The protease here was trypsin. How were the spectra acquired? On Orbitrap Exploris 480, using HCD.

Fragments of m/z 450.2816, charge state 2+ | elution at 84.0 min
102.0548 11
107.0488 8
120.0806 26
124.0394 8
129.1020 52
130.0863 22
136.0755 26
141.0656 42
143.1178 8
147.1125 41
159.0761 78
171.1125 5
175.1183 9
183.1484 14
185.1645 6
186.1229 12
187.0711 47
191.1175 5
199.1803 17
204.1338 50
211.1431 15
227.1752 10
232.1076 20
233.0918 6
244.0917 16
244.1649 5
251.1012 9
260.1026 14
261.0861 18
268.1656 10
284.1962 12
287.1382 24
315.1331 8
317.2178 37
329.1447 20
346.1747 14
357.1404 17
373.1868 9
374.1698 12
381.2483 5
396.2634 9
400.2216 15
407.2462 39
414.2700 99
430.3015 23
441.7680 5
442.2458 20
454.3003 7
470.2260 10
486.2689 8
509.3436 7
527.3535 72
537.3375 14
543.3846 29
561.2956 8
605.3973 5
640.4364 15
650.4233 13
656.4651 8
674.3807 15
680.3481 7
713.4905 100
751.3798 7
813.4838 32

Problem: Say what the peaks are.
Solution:
147.1125	y1
317.2178	y3
430.3015	y4
543.3846	y5
656.4651	y6
713.4905	y7
187.0711	b2
244.0917	b3
129.1020	y1-H2O
130.0863	y1-NH3
159.0761	a2
441.7680	precursor-NH3^2
284.1962	int. GLL
102.0548	Imm-E

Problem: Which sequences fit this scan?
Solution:
1. GEGLLLGIK	very high, 98%